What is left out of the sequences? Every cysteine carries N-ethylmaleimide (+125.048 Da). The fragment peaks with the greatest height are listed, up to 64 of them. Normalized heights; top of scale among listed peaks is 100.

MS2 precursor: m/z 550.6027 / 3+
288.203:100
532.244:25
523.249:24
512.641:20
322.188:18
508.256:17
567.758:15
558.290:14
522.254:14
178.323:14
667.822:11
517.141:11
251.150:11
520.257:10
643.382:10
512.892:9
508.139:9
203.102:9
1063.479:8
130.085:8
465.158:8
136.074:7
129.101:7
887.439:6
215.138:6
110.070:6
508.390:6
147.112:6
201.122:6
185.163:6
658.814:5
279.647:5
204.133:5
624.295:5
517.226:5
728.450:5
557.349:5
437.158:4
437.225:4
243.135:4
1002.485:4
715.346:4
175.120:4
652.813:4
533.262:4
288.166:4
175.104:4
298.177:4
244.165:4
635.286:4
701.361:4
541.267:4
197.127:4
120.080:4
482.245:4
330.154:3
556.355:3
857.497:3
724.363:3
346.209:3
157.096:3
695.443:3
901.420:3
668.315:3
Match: TTISLAPPSAEPDAAGK and an aluminium ion in place of three protons (+23.958 Da), position not fixed by the fragments [90%]
Protein match: Pre-mRNA-splicing factor ISY1 (FGENESH: predicted gene_1.160, A0A061AIR9); Precursor neutral mass: 1648.786 Da
Peaks accounted for:
* 129.101 = y1-H2O
* 130.085 = y1-NH3
* 147.112 = y1
* 175.104 = a2
* 203.102 = b2
* 204.133 = y2
* 279.647 = y6(2+)
* 298.177 = b3-H2O
* 346.209 = y4
* 532.244 = y11(2+)
* 541.267 = y6-NH3
* 558.290 = y6
* 567.758 = y12(2+)
* 624.295 = y13(2+)
* 658.814 = y14-H2O(2+)
* 667.822 = y14(2+)
* 715.346 = y15-H2O(2+)
* 724.363 = y15(2+)
* 1063.479 = y11

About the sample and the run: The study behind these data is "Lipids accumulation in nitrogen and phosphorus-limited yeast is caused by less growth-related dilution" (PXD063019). The study covers Yarrowia lipolytica and Rhodotorula toruloides. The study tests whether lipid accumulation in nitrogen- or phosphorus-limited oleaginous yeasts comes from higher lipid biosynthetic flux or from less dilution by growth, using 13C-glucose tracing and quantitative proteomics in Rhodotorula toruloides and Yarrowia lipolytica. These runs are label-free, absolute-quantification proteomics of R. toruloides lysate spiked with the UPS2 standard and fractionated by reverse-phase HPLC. Recorded for this sample: strain: IFO0880; material: cells; method: label-free data-dependent acquisition, Orbitrap Fusion Lumos. Enzyme: trypsin. The method of fragmentation was HCD.